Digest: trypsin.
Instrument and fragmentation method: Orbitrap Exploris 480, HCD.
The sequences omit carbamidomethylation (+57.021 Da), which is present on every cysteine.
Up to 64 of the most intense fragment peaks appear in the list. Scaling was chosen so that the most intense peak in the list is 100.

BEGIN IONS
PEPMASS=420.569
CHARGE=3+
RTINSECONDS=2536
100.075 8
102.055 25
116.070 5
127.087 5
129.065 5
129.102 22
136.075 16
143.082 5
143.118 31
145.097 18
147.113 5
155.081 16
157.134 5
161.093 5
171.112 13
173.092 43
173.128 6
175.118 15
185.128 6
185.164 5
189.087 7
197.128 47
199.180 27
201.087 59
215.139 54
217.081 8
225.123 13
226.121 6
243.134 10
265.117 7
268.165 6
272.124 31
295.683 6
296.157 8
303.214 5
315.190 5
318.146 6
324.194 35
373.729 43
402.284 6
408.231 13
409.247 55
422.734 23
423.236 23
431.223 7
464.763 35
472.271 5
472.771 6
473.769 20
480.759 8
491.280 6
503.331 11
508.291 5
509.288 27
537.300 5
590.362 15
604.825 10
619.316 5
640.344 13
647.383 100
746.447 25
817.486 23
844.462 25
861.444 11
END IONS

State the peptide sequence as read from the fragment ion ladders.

In neutral form, the 3+ precursor at m/z 420.569 has a mass of 1258.685 Da.

y ions: C-terminus first, starting mass water plus a proton (19.018):
y1 175.118: +156.100 = R
y2 303.214: +128.096 = K
y3 402.284: +99.070 = V
y4 503.331: +101.047 = T
y5 590.362: +87.031 = S
y6 647.383: +57.021 = G
y7 746.447: +99.064 = V
y8 817.486: +71.039 = A
From: last y ion; to: whole peptide (MH+); difference: 442.21 = a gap (residues unknown)

Putting the steps together: <442.21>AVGSTVKR. This is not a full sequence.

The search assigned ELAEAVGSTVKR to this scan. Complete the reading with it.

442.21: ELAE, 442.206 by calculation
The whole peptide comes to 1258.688 Da, against 1258.685 measured.

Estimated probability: 0.99
Fragment matches: 102.06 = a_1; 143.12 = internal AV-28; 157.13 = internal LA-28; 161.09 = internal ST-28; 171.11 = internal AV; 173.09 = internal AE-28; 175.12 = y_1; 185.13 = internal LA; 189.09 = internal ST; 201.09 = internal AE; 215.14 = a_2; 225.12 = b_2-18; 243.13 = b_2; 272.12 = internal AEA; 295.68 = y_5^2; 296.16 = b_3-18; 303.21 = y_2; 315.19 = y_6-18^2; 324.19 = y_6^2; 373.73 = y_7^2; 402.28 = y_3; 409.25 = y_8^2; 464.76 = y_9-18^2; 473.77 = y_9^2; 503.33 = y_4; 509.29 = y_10^2; 590.36 = y_5; 647.38 = y_6; 746.45 = y_7; 817.49 = y_8